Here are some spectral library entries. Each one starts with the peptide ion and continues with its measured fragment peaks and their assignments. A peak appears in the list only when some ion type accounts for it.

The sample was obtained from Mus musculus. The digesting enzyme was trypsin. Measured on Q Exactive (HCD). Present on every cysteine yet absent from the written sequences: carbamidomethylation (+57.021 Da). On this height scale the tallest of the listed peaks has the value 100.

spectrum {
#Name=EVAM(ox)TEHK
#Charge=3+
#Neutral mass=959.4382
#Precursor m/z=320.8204
#	m/z (Th)	I(rel) %	Annotation
1	72.081	55	imm. V
2	74.060	5	y1^2
3	84.045	38	imm. E-H2O
4	84.081	64	imm. K-NH3
5	101.108	4	imm. K
6	102.055	8	a1
7	104.053	4	imm. M
8	110.071	100	imm. H
9	129.102	54	y1-H2O
10	130.086	39	y1-NH3
11	147.113	46	y1
12	201.124	8	a2
13	211.108	4	b2-H2O
14	248.629	4	y4-H2O^2
15	257.635	2	y4^2
16	266.161	5	y2-H2O
17	284.172	10	y2
18	299.153	5	y5-CH4SO^2
19	331.152	7	y5^2
20	334.672	11	y6-CH4SO^2
21	350.146	2	internal TEH-H2O
22	357.665	4	y6-H2O^2
23	366.671	16	y6^2
24	368.154	3	internal TEH
25	395.202	2	y3-H2O
26	413.215	3	y3
27	514.261	12	y4
28	597.301	3	y5-CH4SO
29	661.298	3	y5
}
Match confidence: 0.99